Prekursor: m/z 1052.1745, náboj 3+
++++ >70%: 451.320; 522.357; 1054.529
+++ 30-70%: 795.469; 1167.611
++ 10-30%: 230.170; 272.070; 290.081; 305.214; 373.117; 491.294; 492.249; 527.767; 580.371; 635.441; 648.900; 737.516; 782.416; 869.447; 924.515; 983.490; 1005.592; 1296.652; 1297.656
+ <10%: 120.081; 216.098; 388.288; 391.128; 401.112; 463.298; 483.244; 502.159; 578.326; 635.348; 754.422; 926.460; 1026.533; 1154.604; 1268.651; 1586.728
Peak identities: y(1) +K[TMTpro] = 451.320 | y(2) +A = 522.357 | y(3) +I = 635.441 | y(4) +C[Carbamidomethyl] = 795.469 | y(5) +E = 924.515 | y(7) +TE = 1154.604 | y(8) +N = 1268.651 | b(1) +[TMTpro]-W = 491.294 | b(2) +S = 578.326 | b(3) +G = 635.348 | b(4) +F = 782.416 | b(5) +S = 869.447 | b(6) +G = 926.460 | b(7) +G = 983.490 | b(8) +A = 1054.529 | b(9) +I = 1167.611 | b(10) +E = 1296.652 | a(1) = 463.298 | a(4) = 754.422 | a(8) = 1026.533 | int NT = 216.098 | int EC[Carbamidomethyl]-H2O = 272.070 | int EC[Carbamidomethyl] = 290.081 | int C[Carbamidomethyl]ET-H2O = 373.117 | int C[Carbamidomethyl]ET = 391.128 | immonium F = 120.081 | tag ion = 305.214 | b(10) 13C = 1297.656
Assignment: [TMTpro]-WSGFSGGAIEC[Carbamidomethyl]ETAENTEEC[Carbamidomethyl]IAK[TMTpro] (99%)
Elemental formula: C122[13C]14H210N30[15N]4O47S2 | Calculated monoisotopic mass: 3153.4880 Da | Precursor error: +4.3 ppm | Backbone bonds with an ion: 17 of 22 | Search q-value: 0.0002 | Source protein: Serotransferrin (TF, Q29443) | Protein positions: 380-402 | Organism: Bos taurus | Stretches of unproven order: C11-E15, T17-E18

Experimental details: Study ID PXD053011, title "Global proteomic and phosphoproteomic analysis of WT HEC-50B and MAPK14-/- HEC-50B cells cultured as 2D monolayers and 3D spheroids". Species sampled: Homo sapiens. Conditions of this sample: strain: HEC-50B; material: cells; time: 12 days culture; extract: phosphopeptides (Fe-NTA enrichment); mixed conditions: wild type and MAPK14 knockout, 2D monolayer and 3D spheroid; fraction: 4. The proteins had been digested by trypsin. Setup: Orbitrap Exploris 480, HCD.